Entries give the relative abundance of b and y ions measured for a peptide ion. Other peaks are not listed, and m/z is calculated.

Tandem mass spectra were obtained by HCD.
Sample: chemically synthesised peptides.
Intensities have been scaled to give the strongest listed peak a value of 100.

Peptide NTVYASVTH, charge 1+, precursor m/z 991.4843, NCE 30
  156.077 70 (y1)
  216.098 43 (b2)
  257.124 100 (y2)
  315.166 74 (b3)
  356.193 32 (y3)
  443.225 67 (y4)
  478.230 44 (b4)
  514.262 41 (y5)
  549.267 24 (b5)
  636.299 18 (b6)
  677.325 52 (y6)
  776.394 15 (y7)
  836.415 11 (b8)

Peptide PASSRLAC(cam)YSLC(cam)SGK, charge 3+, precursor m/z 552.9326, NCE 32
  147.113 12 (y1)
  169.097 16 (b2)
  204.134 13 (y2)
  250.135 2 (b5++)
  256.129 2 (b3)
  291.166 18 (y3)
  306.677 1 (b6++)
  342.195 3 (b7++)
  422.211 6 (b8++)
  451.197 17 (y4)
  499.262 2 (b5)
  503.742 3 (b9++)
  547.258 11 (b10++)
  564.281 8 (y5)
  651.313 16 (y6)
  683.383 3 (b7)
  701.334 6 (y12++)
  727.332 1 (b13++)
  744.850 81 (y13++)
  780.369 100 (y14++)
  814.376 7 (y7)
  843.414 3 (b8)
  974.407 4 (y8)
  1006.477 1 (b9)
  1045.444 2 (y9)
  1093.510 2 (b10)
  1158.528 1 (y10)
  1206.594 1 (b11)

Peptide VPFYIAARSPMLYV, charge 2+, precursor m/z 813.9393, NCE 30
  197.128 46 (b2)
  281.150 72 (y2)
  344.197 37 (b3)
  503.279 6 (b9++)
  507.260 36 (b4)
  551.806 11 (b10++)
  617.326 51 (b11++)
  620.344 10 (b5)
  673.868 24 (b12++)
  755.400 10 (b13++)
  764.405 8 (y13++)
  865.460 13 (y7)
  918.520 18 (b8)
  936.497 46 (y8)
  1005.552 8 (b9)
  1007.534 100 (y9)
  1120.618 75 (y10)
  1233.645 39 (b11)
  1283.682 68 (y11)
  1346.729 63 (b12)
  1430.750 52 (y12)
  1527.803 7 (y13)

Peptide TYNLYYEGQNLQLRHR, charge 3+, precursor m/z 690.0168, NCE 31
  175.119 9 (y1)
  265.118 22 (b2)
  312.178 2 (y2)
  379.161 20 (b3)
  492.245 5 (b4)
  561.318 19 (y9++)
  625.839 19 (y10++)
  707.371 67 (y11++)
  788.903 98 (y12++)
  845.445 41 (y13++)
  902.466 100 (y14++)
  983.998 4 (y15++)

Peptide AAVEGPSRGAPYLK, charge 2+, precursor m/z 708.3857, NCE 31
  143.081 25 (b2)
  147.113 75 (y1)
  242.150 33 (b3)
  260.197 50 (y2)
  371.193 17 (b4)
  448.733 17 (b10++)
  497.259 25 (b11++)
  520.313 58 (y4)
  523.293 67 (y10++)
  578.791 17 (b12++)
  587.814 33 (y11++)
  637.349 67 (y12++)
  672.867 25 (y13++)
  825.421 8 (b9)
  896.458 92 (b10)
  988.557 33 (y9)
  1045.579 75 (y10)
  1156.575 100 (b12)
  1174.621 58 (y11)
  1269.659 67 (b13)

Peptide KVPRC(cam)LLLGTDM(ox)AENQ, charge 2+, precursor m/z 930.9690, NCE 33
  147.076 72 (y1)
  228.171 26 (b2)
  261.119 100 (y2)
  390.162 12 (y3)
  461.199 12 (y4)
  481.325 9 (b4)
  490.807 3 (b8++)
  608.234 7 (y5)
  627.355 38 (b11++)
  641.355 17 (b5)
  700.873 16 (b12++)
  736.392 16 (b13++)
  754.439 38 (b6)
  800.913 17 (b14++)
  857.934 16 (b15++)
  867.523 62 (b7)
  881.331 7 (y8)
  980.607 71 (b8)
  994.415 5 (y9)
  1037.629 16 (b9)
  1138.677 9 (b10)
  1253.703 38 (b11)

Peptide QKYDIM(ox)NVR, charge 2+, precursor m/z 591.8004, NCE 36
  175.119 54 (y1)
  257.161 11 (b2)
  274.187 14 (y2)
  388.230 37 (y3)
  420.224 11 (b3)
  527.771 17 (y8++)
  535.266 49 (y4)
  648.350 63 (y5)
  763.377 69 (y6)
  926.440 100 (y7)

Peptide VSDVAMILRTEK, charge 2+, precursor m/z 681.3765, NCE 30
  147.113 36 (y1)
  187.108 24 (b2)
  302.135 79 (b3)
  377.203 10 (y3)
  401.203 15 (b4)
  445.760 6 (y7++)
  472.240 17 (b5)
  481.279 11 (y8++)
  530.813 20 (y9++)
  533.304 21 (y4)
  588.326 22 (y10++)
  603.281 14 (b6)
  631.842 44 (y11++)
  646.388 37 (y5)
  716.365 5 (b7)
  759.472 41 (y6)
  890.513 65 (y7)
  961.550 100 (y8)
  985.550 6 (b9)
  1060.618 13 (y9)
  1175.645 23 (y10)
  1215.640 14 (b11)
  1262.677 11 (y11)

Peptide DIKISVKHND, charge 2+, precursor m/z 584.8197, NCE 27
  134.045 19 (y1)
  229.118 4 (b2)
  248.088 19 (y2)
  357.213 15 (b3)
  385.147 35 (y3)
  461.279 4 (b8++)
  470.297 31 (b4)
  470.764 100 (y8++)
  513.242 15 (y4)
  518.301 27 (b9++)
  527.306 85 (y9++)
  557.329 4 (b5)
  612.310 8 (y5)
  699.342 58 (y6)
  784.493 8 (b7)
  812.426 54 (y7)
  940.521 19 (y8)

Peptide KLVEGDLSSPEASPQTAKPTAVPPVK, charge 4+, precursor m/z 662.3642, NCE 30
  147.113 5 (y1)
  341.255 4 (b3)
  343.234 4 (y3)
  404.750 8 (y8++)
  421.735 3 (b8++)
  440.287 46 (y4)
  445.266 7 (y13+++)
  468.797 1 (y9++)
  470.297 4 (b4)
  527.319 3 (b5)
  573.321 100 (y17+++)
  602.332 7 (y18+++)
  642.346 24 (b6)
  667.396 38 (y13++)
  710.912 19 (y14++)
  746.430 34 (y15++)
  755.430 19 (b7)
  808.493 23 (y8)
  810.951 20 (y16++)
  842.462 20 (b8)
  859.478 57 (y17++)
  902.994 7 (y18++)
  929.494 35 (b9)
  936.588 3 (y9)
  946.510 3 (y19++)
  1007.625 3 (y10)
  1108.672 3 (y11)
  1155.589 3 (b11)
  1333.784 3 (y13)

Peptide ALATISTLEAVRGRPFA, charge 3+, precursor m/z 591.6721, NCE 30
  185.128 31 (b2)
  256.166 7 (b3)
  334.176 1 (y3)
  357.213 5 (b4)
  437.256 3 (y8++)
  501.778 2 (y9++)
  547.299 1 (y5)
  558.320 3 (y10++)
  608.844 9 (y11++)
  652.359 61 (y12++)
  708.902 37 (y13++)
  759.425 53 (y14++)
  794.944 100 (y15++)
  851.486 2 (y16++)